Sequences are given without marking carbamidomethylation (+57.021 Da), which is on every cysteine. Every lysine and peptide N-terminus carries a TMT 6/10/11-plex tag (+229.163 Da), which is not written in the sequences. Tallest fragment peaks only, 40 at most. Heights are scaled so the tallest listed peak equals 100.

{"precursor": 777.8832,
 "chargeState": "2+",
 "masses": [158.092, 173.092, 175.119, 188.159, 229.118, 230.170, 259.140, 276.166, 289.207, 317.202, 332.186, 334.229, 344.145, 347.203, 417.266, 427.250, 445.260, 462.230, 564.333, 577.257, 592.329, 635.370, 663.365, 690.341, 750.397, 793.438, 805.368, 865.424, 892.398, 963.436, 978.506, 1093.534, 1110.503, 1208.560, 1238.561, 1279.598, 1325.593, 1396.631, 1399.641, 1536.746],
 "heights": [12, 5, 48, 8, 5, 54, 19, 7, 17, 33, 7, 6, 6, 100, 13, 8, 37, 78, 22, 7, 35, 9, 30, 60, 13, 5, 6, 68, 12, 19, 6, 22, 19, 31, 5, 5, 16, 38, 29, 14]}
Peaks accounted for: 175.119 -> y(1) | 276.166 -> y(2) | 347.203 -> y(3) | 462.230 -> y(4) | 577.257 -> y(5) | 690.341 -> y(6) | 805.368 -> y(7) | 892.398 -> y(8) | 963.436 -> y(9) | 1110.503 -> y(10) | 1238.561 -> y(11) | 317.202 -> b(1) | 445.260 -> b(2) | 592.329 -> b(3) | 663.365 -> b(4) | 750.397 -> b(5) | 865.424 -> b(6) | 978.506 -> b(7) | 1093.534 -> b(8) | 1208.560 -> b(9) | 1279.598 -> b(10) | 158.092 -> y(1)-NH3 | 259.140 -> y(2)-NH3 | 427.250 -> b(2)-H2O | 289.207 -> a(1) | 417.266 -> a(2) | 564.333 -> a(3) | 635.370 -> a(4) | 173.092 -> int. AT | 229.118 -> int. DL | 344.145 -> int. DLD | 230.170 -> intact tag
Likeliest peptide: SQFASDLDDATR
Confidence: almost certain
Molecular formula: C62[13C]4H104N17[15N]O25
Calculated monoisotopic mass: 1553.7525 Da
Matched intensity: 87%
Bonds covered: 11 of 11
Measured neutral mass: 1553.752 Da
Cleavage: one end was not made by the enzyme

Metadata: enzyme=trypsin. The instrument used was Orbitrap Fusion Lumos.